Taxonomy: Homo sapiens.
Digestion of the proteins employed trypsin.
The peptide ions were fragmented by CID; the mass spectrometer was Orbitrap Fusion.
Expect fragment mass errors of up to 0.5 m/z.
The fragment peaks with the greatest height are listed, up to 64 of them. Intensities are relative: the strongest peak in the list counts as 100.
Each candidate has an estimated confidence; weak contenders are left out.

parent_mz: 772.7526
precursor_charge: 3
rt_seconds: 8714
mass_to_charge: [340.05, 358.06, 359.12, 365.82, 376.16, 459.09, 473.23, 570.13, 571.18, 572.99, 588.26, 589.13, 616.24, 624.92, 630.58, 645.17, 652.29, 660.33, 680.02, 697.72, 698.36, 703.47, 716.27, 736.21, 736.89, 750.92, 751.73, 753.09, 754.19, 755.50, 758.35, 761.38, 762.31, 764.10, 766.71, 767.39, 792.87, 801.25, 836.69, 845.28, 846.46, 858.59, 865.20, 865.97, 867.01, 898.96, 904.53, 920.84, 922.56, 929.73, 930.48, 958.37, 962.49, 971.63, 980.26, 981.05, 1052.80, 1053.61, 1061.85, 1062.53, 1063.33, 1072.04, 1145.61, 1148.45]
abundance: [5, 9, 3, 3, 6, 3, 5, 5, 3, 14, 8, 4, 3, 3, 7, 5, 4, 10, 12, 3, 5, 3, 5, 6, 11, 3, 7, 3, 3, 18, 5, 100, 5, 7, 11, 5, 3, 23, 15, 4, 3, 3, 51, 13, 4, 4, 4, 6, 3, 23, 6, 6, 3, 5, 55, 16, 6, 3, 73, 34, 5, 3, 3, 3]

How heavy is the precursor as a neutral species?
Subtract 1.00728 from the m/z and multiply the result by 3: 2315.236 Da.

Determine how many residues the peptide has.
19 residues.

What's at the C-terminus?
Residue: lysine (K).

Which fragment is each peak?
376.16 is y1, 572.99 is y8^2, 801.25 is y12^2, 836.69 is y13^2, 865.20 is y14^2, 929.73 is y15^2, 980.26 is y16^2, 1061.85 is y17^2, 358.06 is b3, 459.09 is b4, 588.26 is b5, 645.17 is b6, 716.27 is b7, 845.28 is b8, 958.37 is b9, 340.05 is b3-H2O, 570.13 is b5-H2O, 680.02 is y10^2 or b13^2, 766.71 is precursor-H2O^3, 359.12 is b3 M+1, 589.13 is b5 M+1

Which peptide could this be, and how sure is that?
GHYTEGAELVDSVLDVVRK[TMT6plex]
Assignment confidence: 99%
Next best: nothing close

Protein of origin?
Tubulin beta-3 chain (TUBB3, Q13509), residues 104 to 122; number of other genes with the same peptide: 4.

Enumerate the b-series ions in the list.
b3, b4, b5, b6, b7, b8 and b9.